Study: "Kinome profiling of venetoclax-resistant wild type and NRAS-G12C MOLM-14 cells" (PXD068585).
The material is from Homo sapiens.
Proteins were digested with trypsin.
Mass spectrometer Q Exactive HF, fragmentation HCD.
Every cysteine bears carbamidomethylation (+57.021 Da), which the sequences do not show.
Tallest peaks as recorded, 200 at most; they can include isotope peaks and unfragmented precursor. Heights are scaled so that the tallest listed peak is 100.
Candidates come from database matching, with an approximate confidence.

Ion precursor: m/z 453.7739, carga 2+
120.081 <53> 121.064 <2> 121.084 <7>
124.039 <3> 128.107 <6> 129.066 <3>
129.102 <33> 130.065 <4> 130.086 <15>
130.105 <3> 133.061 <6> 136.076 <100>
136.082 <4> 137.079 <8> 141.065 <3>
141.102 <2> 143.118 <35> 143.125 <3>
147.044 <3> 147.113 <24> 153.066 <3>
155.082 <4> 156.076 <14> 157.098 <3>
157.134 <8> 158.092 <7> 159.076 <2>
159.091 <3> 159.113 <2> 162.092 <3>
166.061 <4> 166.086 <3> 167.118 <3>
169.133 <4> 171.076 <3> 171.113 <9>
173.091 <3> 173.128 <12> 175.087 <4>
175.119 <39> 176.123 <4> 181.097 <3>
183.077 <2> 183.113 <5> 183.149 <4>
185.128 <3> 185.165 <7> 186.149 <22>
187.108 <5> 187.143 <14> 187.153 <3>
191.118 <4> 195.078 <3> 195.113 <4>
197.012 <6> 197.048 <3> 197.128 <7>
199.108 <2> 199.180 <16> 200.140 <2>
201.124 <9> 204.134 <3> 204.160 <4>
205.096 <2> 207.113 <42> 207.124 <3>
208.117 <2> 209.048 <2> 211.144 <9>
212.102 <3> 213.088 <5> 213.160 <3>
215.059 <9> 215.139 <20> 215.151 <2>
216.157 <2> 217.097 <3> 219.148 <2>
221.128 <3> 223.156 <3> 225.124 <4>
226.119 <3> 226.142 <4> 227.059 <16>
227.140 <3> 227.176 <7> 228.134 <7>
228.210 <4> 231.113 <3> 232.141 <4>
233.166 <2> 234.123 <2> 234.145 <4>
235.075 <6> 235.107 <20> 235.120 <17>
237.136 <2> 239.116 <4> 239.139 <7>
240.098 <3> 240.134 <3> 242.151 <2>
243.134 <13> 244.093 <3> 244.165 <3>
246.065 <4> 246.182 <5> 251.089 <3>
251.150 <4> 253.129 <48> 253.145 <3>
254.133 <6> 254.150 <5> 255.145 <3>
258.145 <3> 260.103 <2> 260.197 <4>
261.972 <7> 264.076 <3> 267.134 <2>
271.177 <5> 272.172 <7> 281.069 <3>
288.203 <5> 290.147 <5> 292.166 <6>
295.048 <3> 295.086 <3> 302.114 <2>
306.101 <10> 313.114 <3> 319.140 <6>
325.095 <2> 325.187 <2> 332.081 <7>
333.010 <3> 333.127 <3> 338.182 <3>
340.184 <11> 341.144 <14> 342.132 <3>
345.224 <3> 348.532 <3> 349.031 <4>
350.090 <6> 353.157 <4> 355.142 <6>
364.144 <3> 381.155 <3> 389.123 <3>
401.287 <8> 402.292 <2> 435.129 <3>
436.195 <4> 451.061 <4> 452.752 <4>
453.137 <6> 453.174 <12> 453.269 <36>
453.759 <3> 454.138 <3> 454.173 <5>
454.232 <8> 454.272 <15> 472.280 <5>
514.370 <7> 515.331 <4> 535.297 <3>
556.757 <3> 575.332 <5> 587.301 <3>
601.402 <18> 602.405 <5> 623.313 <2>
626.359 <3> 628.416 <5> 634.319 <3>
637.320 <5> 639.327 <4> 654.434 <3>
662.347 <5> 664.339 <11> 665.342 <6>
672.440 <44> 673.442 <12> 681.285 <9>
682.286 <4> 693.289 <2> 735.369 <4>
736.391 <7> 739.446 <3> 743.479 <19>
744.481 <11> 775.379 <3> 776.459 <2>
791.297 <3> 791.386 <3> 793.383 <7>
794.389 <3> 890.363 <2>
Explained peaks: y1 +R (175.119); y2 +I (288.203); y3 +I (401.287); y4 +I (514.370); y5 +S (601.402); y6 +A (672.440); y7 +A (743.479); b2 +YA (235.107); y1-NH3 (158.092); y2-NH3 (271.177); y6-H2O (654.434); b2-H2O (217.097); a2 (207.113); imm(Y) (136.076); imm(Y) 13C (137.079); y1 13C (176.123); a2 13C (208.117); y3 13C (402.292); y5 13C (602.405); y6 13C (673.442); y7 13C (744.481)
ID: YAASIIIR [99%]
Organism: Homo sapiens
Observed mass: 905.533 Da
Termini: one end was not made by the enzyme
Residues the ladder does not order: none